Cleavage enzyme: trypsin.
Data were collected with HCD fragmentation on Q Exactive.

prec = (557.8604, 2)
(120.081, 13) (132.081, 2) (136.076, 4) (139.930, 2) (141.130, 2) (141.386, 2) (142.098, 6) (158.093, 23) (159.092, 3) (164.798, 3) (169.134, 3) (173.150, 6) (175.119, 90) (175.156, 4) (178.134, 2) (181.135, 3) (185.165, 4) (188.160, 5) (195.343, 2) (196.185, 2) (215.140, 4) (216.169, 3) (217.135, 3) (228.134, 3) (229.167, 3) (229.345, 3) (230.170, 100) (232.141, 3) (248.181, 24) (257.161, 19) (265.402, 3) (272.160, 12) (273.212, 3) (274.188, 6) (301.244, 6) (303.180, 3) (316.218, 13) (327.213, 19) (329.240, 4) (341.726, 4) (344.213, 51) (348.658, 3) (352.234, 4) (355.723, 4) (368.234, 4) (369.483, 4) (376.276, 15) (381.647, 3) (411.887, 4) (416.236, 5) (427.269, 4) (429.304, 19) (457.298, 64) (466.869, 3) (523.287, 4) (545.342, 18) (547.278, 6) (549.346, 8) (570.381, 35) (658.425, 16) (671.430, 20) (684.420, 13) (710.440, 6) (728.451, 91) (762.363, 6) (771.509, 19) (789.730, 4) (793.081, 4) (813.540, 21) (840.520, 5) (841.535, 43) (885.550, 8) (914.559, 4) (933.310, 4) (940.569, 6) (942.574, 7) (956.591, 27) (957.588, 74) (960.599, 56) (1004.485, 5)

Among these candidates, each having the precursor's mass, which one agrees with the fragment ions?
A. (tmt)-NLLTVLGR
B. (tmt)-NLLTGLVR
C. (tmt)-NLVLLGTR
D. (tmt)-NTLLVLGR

Answer B: (tmt)-NLLTGLVR. Matched fragment ions of the b and y series: 9 for A, 11 for B, 5 for C and 5 for D.

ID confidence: very high, 99%
Labelled peaks:
y1 175.119
y2 274.188
y5 545.342
y6 658.425
y7 771.509
b1 344.213
b2 457.298
b3 570.381
b4 671.430
b5 728.451
b6 841.535
y1-NH3 158.093
y2-NH3 257.161
y4-NH3 427.269
b5-H2O 710.440
a1 316.218
a2 429.304
a6 813.540
precursor-NH3++ 549.346
int(LT) 215.140
int(LTG) 272.160
intact tag 230.170